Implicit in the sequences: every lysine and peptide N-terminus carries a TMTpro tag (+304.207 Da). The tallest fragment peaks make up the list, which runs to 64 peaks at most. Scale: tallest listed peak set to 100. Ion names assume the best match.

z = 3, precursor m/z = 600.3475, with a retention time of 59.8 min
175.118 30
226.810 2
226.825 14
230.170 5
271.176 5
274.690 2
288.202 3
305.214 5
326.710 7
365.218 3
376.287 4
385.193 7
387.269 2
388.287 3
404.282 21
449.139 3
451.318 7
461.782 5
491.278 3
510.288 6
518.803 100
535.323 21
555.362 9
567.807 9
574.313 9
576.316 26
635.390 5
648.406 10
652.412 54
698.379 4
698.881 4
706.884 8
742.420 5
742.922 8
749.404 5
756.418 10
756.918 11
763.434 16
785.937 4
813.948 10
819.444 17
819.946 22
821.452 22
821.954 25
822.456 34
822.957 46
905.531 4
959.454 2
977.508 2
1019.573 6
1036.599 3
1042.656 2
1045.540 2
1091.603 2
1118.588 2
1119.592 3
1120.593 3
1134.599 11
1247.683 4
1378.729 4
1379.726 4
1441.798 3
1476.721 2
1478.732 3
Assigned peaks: 175.118 (y1+); 288.202 (y2+); 387.269 (y3+); 555.362 (y5+); 652.412 (y6+); 326.710 (y6++); 461.782 (y8++); 1036.599 (y9+); 518.803 (y9++); 576.316 (y10++); 698.379 (y12++); 404.282 (b1+); 535.323 (b2+); 648.406 (b3+); 763.434 (b4+); 574.313 (b7++); 706.884 (b10++); 756.418 (b11++); 271.176 (y2-NH3+); 635.390 (y6-NH3+); 905.531 (y8-NH3+); 1019.573 (y9-NH3+); 510.288 (y9-NH3++); 1134.599 (y10-NH3+); 567.807 (y10-NH3++); 1247.683 (y11-NH3+); 1378.729 (y12-NH3+); 376.287 (a1+); 365.218 (internal PPAV); 385.193 (internal NNR); 305.214 (intact tag); 698.881 (y12++ iso1); 756.918 (b11++ iso1); 1379.726 (y12-NH3+ iso1)
Peptide call: VMIDNNRPPAVLR [almost certain, 99%]
PTMs: only the fixed ones; Cleavages seen: 10 of 12; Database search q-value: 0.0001; Measured neutral mass: 1798.021 Da; Residues the ladder does not order: N6-R7, P9-A10

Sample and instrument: The proteins had been digested by trypsin. MS instrument: Orbitrap Fusion Lumos.